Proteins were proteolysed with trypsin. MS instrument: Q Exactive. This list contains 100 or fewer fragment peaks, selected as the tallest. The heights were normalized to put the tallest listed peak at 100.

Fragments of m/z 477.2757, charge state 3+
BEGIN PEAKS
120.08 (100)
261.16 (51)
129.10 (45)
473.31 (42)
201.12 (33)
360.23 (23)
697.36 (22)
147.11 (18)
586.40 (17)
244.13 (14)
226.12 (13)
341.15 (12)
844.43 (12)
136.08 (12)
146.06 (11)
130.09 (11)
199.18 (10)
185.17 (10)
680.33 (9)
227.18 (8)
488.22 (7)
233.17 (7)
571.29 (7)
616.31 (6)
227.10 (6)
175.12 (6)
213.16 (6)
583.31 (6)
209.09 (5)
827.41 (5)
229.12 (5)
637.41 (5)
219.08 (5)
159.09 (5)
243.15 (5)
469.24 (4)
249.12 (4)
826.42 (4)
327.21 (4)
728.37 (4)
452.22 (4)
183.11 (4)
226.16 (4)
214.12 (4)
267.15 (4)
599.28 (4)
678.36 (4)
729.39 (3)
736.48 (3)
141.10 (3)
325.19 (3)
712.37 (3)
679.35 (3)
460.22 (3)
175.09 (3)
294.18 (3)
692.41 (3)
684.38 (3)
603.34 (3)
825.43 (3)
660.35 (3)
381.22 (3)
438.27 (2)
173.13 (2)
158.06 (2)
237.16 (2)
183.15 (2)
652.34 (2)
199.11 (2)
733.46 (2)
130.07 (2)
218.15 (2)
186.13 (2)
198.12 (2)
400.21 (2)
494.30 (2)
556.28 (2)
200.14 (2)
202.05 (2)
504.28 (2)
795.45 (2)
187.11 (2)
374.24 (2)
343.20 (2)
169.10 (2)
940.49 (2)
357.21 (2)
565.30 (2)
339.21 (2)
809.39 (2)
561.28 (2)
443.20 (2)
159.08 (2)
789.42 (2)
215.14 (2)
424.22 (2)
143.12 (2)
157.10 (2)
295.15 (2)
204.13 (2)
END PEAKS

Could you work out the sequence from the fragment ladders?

The uncharged mass of the precursor at m/z 477.2757 (3+) is 1428.805 Da.

Start at 19.018 (water plus a proton) and follow the y series from the C-terminus:
y1 147.11: +128.09 = K
y2 261.16: +114.05 = N
y3 360.23: +99.07 = V
y4 473.31: +113.08 = L/I
y5 586.40: +113.09 = L/I
y6 733.46: +147.06 = F
Difference between MH+ and the last y ion: 696.35 = residues not identified by this step

Starting from a proton (1.007), the b series reads from the N-terminus:
b2 229.12: +228.11 = a gap that fits D + L/I, or E + V, or M + P (order open)
b3 357.21: +128.09 = K
b5 583.31: +226.10 = a gap that fits E + P (order open)
b6 697.36: +114.05 = N
b7 844.43: +147.07 = F

Putting the steps together: [gap 228.11]K[gap 226.10]NFLLVNK. This is not a full sequence. L = Leu or Ile.

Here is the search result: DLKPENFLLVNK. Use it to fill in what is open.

228.11 = DL (calculated 228.111)
226.10 = PE (calculated 226.095)
The whole peptide comes to 1428.798 Da, against 1428.805 measured.

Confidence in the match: confident, 99%
Assignments: {"y1": 147.11, "y2": 261.16, "y3": 360.23, "y4": 473.31, "y4++": 237.16, "y5": 586.40, "y6": 733.46, "b2": 229.12, "b3": 357.21, "b5": 583.31, "b6": 697.36, "b7": 844.43, "y1-H2O": 129.10, "y1-NH3": 130.09, "y2-H2O": 243.15, "y2-NH3": 244.13, "y3-NH3": 343.20, "b3-H2O": 339.21, "b5-H2O": 565.30, "b6-H2O": 679.35, "b6-NH3": 680.33, "b7-H2O": 826.42, "b7-NH3": 827.41, "b8-NH3": 940.49, "a2": 201.12, "int. LV-CO": 185.17, "int. VN-CO": 186.13, "int. PE-CO": 199.11, "int. LL-CO": 199.18, "int. PE-H2O": 209.09, "int. LV": 213.16, "int. VN": 214.12, "int. KP": 226.16, "int. PE": 227.10, "int. LL": 227.18, "int. LVN": 327.21, "int. PEN": 341.15, "int. FLL": 374.24, "int. KPEN": 469.24, "int. PENF": 488.22, "imm(F)": 120.08}